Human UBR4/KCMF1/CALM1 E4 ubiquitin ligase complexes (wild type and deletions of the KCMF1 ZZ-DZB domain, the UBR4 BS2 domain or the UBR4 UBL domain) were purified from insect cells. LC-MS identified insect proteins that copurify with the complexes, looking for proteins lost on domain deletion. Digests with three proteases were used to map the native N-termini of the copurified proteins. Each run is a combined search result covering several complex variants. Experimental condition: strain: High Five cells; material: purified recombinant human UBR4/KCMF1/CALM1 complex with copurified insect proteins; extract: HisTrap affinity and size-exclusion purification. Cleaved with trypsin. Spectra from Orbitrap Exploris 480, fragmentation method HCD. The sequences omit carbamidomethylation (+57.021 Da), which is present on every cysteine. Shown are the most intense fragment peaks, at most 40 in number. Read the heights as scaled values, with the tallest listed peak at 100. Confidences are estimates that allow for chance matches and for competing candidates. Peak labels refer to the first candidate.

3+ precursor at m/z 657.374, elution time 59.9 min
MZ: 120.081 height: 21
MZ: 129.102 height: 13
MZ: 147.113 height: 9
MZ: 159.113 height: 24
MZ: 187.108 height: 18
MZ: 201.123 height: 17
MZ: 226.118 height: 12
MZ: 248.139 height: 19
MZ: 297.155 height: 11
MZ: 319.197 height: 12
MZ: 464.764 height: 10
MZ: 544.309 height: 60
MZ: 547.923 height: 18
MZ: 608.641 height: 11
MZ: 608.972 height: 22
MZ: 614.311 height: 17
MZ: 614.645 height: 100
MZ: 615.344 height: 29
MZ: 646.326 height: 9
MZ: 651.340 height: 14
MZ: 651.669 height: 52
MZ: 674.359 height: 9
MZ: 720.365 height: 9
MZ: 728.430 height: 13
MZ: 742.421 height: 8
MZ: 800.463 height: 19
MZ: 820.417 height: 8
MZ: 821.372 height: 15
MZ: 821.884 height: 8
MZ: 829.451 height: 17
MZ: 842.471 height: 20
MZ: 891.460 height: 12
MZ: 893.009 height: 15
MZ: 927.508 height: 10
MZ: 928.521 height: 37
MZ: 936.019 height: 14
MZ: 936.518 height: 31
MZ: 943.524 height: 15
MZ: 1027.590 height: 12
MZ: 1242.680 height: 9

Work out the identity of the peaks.
147.113 -> y1+ +K; 319.197 -> y3+ +AT; 544.309 -> y5+ +PQ; 615.344 -> y6+ +A; 728.430 -> y7+ +I; 842.471 -> y8+ +N; 943.524 -> y9+ +T; 936.019 -> y18++; 187.108 -> b2+ +VS; 800.463 -> b8+; 928.521 -> b9+ +Q; 464.764 -> b9++; 1027.590 -> b10+ +V; 1242.680 -> b12+ +TN; 129.102 -> y1-H2O+; 927.508 -> y18-NH3++; 226.118 -> b3-H2O+; 159.113 -> a2+; 201.123 -> VT internal; 297.155 -> APQ internal; 936.518 -> y18++ iso1

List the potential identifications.
VSGSTRVIQVTNIAPQATK
Certainty: 0.99
Alternatives: nothing close